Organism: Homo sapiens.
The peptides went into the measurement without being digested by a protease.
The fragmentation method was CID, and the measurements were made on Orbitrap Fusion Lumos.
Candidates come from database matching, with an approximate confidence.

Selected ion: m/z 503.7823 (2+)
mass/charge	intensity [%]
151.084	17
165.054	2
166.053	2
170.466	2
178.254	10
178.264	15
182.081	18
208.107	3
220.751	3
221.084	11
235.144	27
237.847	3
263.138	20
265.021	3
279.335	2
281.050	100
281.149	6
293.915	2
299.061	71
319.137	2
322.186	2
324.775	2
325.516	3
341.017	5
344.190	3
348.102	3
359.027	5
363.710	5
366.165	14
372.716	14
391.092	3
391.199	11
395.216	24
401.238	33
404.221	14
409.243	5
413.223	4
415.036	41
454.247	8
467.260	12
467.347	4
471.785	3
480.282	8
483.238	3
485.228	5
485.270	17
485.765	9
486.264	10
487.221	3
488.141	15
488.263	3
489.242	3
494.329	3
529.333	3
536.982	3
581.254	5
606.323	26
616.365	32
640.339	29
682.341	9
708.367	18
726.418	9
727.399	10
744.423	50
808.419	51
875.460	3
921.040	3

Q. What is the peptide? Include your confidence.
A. VYQSKPATL (secure)

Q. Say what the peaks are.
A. {"401.238": "y4", "529.333": "y5", "616.365": "y6", "744.423": "y7", "372.716": "y7^2", "454.247": "y8^2", "263.138": "b2", "391.199": "b3", "606.323": "b5", "875.460": "b8", "726.418": "y7-H2O", "727.399": "y7-NH3", "363.710": "y7-H2O^2", "235.144": "a2", "344.190": "int. QSK"}

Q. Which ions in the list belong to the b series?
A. b2, b3, b5 and b8.

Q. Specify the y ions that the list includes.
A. y4, y5, y6, y7 and y8.

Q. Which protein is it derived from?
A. Mitochondrial nucleoid-associated protein 1 (MTNAP1, Q9BSJ5), residues 41 to 49.